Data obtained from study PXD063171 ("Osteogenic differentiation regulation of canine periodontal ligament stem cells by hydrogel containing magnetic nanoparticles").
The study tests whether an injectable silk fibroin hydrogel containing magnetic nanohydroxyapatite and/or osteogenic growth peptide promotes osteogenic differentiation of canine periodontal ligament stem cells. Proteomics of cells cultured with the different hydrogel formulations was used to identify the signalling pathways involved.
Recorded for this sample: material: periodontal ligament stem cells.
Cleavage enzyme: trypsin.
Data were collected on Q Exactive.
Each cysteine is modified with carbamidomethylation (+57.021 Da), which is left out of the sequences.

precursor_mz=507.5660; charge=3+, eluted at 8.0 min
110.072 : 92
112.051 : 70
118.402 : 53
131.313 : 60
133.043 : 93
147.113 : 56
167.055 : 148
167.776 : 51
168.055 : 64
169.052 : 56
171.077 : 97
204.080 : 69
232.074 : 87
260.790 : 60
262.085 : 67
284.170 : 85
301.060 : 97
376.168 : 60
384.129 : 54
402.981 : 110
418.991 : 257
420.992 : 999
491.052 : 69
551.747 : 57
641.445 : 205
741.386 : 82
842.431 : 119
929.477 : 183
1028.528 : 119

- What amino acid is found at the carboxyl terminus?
  Lysine, symbol K.

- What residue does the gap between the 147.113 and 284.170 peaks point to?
  Subtraction gives 137.057, which matches the residue mass of histidine (H) (137.059).

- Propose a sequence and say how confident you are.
  * ACCTVSTSQELHK (confident)

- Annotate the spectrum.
  immonium H	110.072
immonium C(cam)	133.043
y1+	147.113
a2+	204.080
b2+	232.074
y2+	284.170
y6+	741.386
y7+	842.431
y9+	1028.528

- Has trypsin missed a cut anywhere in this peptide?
  Zero missed sites.